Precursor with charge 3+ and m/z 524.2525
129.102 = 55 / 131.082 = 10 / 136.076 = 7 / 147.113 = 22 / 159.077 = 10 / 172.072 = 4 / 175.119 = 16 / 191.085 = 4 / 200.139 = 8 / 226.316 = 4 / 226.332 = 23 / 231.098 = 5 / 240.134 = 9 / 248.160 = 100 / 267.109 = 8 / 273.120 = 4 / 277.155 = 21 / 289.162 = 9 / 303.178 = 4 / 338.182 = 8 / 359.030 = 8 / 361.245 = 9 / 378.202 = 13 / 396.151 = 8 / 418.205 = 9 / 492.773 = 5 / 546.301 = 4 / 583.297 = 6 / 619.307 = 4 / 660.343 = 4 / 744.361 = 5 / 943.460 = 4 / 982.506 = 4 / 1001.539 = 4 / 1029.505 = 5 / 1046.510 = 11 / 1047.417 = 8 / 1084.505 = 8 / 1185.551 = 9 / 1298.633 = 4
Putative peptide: TGNLTEEDKHNNAK
Reliability: probable
Also possible: none
Modifications: none
Molecular formula: C63H103N21O26
What each peak is: y1-H2O 129.10; a2 131.08; y1 147.11; b2 159.08; y2-H2O 200.14; b3 273.12; y5 583.30; y9 1084.51; y10 1185.55; y11 1298.63

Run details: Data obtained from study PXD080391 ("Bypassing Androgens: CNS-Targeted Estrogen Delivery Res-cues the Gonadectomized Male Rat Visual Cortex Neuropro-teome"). Source organism: Rattus norvegicus. Experimental condition: strain: Brown Norway; material: visual cortex; treatment: orchiectomy. The peptides result from digestion with trypsin. Measured on Orbitrap Exploris 480.